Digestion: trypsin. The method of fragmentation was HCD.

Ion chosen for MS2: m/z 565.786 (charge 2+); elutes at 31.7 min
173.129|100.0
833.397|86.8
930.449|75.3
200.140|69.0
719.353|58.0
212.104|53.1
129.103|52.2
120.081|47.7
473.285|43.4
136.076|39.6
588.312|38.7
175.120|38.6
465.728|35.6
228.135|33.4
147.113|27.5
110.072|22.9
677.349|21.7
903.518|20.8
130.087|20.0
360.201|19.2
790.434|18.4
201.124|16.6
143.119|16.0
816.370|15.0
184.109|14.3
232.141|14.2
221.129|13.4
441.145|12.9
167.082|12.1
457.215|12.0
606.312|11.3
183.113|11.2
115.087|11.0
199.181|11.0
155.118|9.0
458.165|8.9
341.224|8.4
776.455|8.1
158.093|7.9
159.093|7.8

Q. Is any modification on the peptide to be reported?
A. No, nothing to report.

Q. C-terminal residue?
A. Arginine, symbol R.

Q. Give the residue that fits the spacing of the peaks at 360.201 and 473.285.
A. The spacing comes out at 113.084. That corresponds to leucine or isoleucine (L/I), residue mass 113.084.

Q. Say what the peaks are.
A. 173.13 a2; 833.40 y7; 930.45 y8; 719.35 y6; 212.10 int. PN; 473.29 y4; 588.31 y5; 175.12 y1; 465.73 y8++; 360.20 y3; 201.12 b2; 816.37 y7-NH3; 184.11 int. PN-CO; 232.14 y2; 457.22 y8-NH3++; 183.11 b2-H2O; 158.09 y1-NH3

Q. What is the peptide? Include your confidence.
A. SIPNMDIQGR
Confidence: almost certain
Alternative assignments: n/a
Probable co-eluting peptide: NIIIATGSDVK [z=2] - 147.11 y1; 228.14 b2; 606.31 y6; 677.35 y7; 790.43 y8; 903.52 y9